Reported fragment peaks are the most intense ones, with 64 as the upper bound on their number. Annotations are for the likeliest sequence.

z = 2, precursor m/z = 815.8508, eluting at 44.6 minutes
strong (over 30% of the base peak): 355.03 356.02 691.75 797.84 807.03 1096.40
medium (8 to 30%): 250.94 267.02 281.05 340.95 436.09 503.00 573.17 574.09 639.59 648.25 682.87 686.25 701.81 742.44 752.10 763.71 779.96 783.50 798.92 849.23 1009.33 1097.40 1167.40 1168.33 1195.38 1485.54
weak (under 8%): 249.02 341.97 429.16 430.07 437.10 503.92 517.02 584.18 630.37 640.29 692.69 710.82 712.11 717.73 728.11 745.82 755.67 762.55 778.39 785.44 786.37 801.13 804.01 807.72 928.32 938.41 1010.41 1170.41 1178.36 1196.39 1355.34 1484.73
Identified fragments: 249.02 -> b(2); 436.09 -> y(3); 437.10 -> y(3) isotope; 517.02 -> b(5)-H2O; 573.17 -> y(4); 574.09 -> y(4) isotope; 584.18 -> y(9)++; 648.25 -> y(10)++; 682.87 -> y(11)-H2O++; 686.25 -> y(5); 691.75 -> y(11)++; 742.44 -> y(12)++; 807.03 -> precursor-H2O++; 849.23 -> y(6); 928.32 -> b(8)-NH3; 1009.33 -> y(7); 1010.41 -> y(7) isotope; 1096.40 -> y(8); 1097.40 -> y(8) isotope; 1167.40 -> y(9); 1168.33 -> y(9) isotope; 1178.36 -> b(10)-NH3; 1195.38 -> b(10); 1196.39 -> b(10) isotope; 1355.34 -> b(11)
Potential peptides:
1. FTSQASC[Carbamidomethyl]YIHC[Carbamidomethyl]EK (99%)
Mods: carbamidomethylation on C7 and carbamidomethylation on C11
Formula: C69H103N19O23S2
Precursor mass error: -2.8 ppm
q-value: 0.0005
Protein match: BPTI/Kunitz inhibitor domain-containing protein (PMACD_LOCUS11749, A0A821VI85)
Measured neutral mass: 1629.687 Da
Order not fixed by the main ion series: E12-K13

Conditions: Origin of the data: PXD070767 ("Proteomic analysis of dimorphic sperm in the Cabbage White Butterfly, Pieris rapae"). The material is from Pieris rapae rapae. Sample conditions: health: wild-caught adult male. Cleaved with trypsin. Peptides were fragmented with CID and the spectra were recorded on Orbitrap Fusion Lumos. MS2 resolution: low (0.5 m/z tolerance).